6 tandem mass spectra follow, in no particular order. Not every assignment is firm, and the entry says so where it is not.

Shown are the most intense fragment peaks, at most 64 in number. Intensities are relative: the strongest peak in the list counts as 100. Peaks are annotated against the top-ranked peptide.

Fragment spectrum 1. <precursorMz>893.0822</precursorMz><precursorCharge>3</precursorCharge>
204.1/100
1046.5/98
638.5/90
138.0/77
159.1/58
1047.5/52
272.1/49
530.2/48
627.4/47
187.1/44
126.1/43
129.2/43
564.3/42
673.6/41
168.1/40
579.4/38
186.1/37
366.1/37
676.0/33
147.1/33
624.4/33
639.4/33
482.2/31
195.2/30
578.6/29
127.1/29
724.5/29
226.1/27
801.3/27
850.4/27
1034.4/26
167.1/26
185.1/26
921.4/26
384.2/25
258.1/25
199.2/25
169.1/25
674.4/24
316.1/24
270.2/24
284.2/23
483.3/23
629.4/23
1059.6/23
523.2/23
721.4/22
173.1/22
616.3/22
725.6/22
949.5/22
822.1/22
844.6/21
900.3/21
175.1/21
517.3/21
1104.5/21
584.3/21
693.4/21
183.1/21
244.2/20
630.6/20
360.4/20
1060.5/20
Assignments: nothing assigned
Putative IDs: unassigned

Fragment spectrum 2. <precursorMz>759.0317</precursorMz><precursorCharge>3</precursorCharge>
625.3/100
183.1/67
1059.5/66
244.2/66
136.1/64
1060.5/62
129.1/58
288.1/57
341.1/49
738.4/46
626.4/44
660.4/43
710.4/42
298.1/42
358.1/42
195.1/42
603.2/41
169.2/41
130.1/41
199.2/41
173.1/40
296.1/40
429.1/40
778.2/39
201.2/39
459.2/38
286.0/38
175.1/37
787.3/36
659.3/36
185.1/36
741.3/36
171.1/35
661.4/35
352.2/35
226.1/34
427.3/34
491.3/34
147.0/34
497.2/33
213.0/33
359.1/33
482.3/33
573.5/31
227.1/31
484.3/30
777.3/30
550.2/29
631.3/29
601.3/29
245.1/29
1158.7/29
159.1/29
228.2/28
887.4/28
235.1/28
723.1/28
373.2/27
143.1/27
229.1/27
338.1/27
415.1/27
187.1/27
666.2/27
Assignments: nothing assigned
Putative IDs: no reliable match

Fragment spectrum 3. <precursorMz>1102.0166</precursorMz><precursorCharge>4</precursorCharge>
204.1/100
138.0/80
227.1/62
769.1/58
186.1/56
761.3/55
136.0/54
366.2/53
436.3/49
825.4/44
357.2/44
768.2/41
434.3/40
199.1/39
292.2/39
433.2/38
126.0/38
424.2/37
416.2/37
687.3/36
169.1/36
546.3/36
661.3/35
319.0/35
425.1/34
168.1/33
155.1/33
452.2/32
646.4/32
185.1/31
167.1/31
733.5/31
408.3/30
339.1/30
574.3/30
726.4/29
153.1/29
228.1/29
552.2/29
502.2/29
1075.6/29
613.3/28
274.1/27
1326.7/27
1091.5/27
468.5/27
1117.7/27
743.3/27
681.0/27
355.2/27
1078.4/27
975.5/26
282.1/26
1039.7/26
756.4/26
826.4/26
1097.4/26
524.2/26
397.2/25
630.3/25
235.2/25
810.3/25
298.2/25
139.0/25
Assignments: nothing assigned
Putative IDs: none found

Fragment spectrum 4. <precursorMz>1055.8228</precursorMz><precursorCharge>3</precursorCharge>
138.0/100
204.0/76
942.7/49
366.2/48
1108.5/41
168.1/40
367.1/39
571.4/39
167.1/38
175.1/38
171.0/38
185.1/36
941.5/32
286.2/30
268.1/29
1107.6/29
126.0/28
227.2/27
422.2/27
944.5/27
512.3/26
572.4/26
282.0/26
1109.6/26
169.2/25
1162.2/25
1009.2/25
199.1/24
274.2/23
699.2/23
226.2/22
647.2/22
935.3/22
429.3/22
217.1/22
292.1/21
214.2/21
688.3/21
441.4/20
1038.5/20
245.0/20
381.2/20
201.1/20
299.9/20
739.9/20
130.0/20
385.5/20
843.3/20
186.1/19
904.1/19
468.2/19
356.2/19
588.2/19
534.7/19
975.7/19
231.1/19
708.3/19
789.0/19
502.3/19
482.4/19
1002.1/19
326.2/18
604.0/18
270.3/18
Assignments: nothing assigned
Putative IDs: unidentified

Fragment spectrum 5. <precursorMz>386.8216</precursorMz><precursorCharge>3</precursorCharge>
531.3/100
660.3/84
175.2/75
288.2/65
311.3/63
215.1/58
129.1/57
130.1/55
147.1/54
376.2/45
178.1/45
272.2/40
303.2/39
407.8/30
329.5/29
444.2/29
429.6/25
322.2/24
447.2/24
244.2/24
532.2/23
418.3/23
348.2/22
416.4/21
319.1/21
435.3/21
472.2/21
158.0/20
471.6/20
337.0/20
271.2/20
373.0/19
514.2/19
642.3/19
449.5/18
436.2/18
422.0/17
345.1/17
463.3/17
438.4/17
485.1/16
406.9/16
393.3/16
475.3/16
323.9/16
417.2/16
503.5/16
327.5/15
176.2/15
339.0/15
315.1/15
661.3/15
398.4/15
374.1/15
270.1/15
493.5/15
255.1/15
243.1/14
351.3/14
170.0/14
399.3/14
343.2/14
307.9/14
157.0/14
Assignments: nothing assigned
Putative IDs: unknown

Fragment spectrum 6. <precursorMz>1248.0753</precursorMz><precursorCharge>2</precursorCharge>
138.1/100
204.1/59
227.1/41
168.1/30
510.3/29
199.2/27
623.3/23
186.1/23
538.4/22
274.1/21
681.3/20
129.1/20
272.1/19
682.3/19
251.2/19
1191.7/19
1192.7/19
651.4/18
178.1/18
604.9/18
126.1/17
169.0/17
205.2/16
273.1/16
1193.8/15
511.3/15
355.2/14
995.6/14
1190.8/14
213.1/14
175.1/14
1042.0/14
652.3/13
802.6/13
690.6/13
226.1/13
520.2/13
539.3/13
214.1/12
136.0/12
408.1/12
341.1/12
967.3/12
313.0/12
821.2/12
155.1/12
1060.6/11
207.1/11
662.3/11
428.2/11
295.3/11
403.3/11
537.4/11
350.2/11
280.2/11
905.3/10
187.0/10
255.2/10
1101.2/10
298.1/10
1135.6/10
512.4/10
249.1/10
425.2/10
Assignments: nothing assigned
Putative IDs: no peptide assigned

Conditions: The sample was taken from Mus musculus. Measured on Orbitrap Fusion Lumos. Fragments were measured at unit resolution, so match them within 0.5 m/z.